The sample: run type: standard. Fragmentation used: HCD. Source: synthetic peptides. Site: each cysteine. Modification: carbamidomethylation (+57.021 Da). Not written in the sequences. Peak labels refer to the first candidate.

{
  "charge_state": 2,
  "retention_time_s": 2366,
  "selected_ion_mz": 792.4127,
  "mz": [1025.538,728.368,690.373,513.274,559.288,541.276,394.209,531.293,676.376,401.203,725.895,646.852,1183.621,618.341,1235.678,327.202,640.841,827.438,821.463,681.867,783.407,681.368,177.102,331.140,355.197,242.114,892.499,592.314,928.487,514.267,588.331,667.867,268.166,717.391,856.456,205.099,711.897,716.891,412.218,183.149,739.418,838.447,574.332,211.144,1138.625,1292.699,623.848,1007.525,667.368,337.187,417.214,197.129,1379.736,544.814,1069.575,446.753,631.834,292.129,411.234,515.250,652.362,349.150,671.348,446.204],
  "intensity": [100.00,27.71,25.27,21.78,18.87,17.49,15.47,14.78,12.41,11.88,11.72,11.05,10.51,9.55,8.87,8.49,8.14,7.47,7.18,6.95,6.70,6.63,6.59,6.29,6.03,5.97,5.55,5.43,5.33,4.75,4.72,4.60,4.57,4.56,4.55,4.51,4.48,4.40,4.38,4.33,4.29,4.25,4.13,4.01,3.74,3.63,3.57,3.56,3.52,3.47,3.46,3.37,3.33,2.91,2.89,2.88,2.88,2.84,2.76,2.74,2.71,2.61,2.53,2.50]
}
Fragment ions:
a2	177.102
int PL-CO	183.149
int PV	197.129
b2	205.099
int PL	211.144
int SGP	242.114
int GPL	268.166
b3	292.129
b4-H2O	331.140
b4	349.150
int SGPL	355.197
y4	401.203
b5	446.204
y10++	513.274
y5	515.250
a6	531.293
b6-H2O	541.276
b6	559.288
b12++	592.314
y12++	618.341
b13-H2O++	631.834
b13++	640.841
y13++	646.852
y6	671.348
b14-H2O++	681.368
b14-NH3++	681.867
b14++	690.373
b15-H2O++	716.891
b15-H2O++ M+1	717.391
b15++	725.895
y7	728.368
precursor-H2O++	783.407
y8	827.438
b9-H2O	838.447
b9	856.456
y9	928.487
y10-H2O	1007.525
y10	1025.538
b11	1069.575
y11	1138.625
b12	1183.621
y12	1235.678
y13	1292.699
b14	1379.736
Best match: GFSGPLPTVGRNPVAD (prob. 99%)
Modified residues: none; Formula: C70H110N20O22; Calculated monoisotopic mass: 1582.8104 Da; Intensity explained: 80%; Precursor neutral mass: 1582.811 Da